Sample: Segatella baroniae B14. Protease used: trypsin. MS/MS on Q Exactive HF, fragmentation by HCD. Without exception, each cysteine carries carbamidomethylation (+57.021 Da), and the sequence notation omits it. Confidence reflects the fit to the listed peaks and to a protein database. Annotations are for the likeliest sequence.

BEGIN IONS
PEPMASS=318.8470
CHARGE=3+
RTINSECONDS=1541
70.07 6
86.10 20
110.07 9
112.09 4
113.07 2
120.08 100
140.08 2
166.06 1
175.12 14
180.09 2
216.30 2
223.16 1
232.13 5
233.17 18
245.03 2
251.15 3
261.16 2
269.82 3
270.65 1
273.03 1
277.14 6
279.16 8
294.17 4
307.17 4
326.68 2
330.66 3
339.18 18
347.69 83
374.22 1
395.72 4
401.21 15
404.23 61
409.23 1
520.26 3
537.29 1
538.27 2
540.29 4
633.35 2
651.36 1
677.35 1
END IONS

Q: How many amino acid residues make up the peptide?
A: Length: 7 residues.

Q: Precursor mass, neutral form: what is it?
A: In daltons, 953.519, from (m/z − 1.00728) × 3.

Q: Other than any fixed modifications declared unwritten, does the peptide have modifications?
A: No.

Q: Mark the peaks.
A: {"175.12": "y1 +R", "401.21": "y3 +PE", "279.16": "y4++ +R", "347.69": "y5++ +H", "232.13": "y5+++", "404.23": "y6++ +L", "269.82": "y6+++", "261.16": "b2 +FL", "540.29": "y4-NH3", "270.65": "y4-NH3++", "677.35": "y5-NH3", "339.18": "y5-NH3++", "395.72": "y6-NH3++", "537.29": "b4-NH3", "233.17": "a2", "223.16": "LH-CO internal", "251.15": "LH internal", "294.17": "HR internal", "520.26": "HRPE internal", "70.07": "immonium P", "86.10": "immonium L/I", "110.07": "immonium H", "112.09": "immonium R-NH3", "120.08": "immonium F"}

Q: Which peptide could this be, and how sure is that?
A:
1) FLHRPER	0.99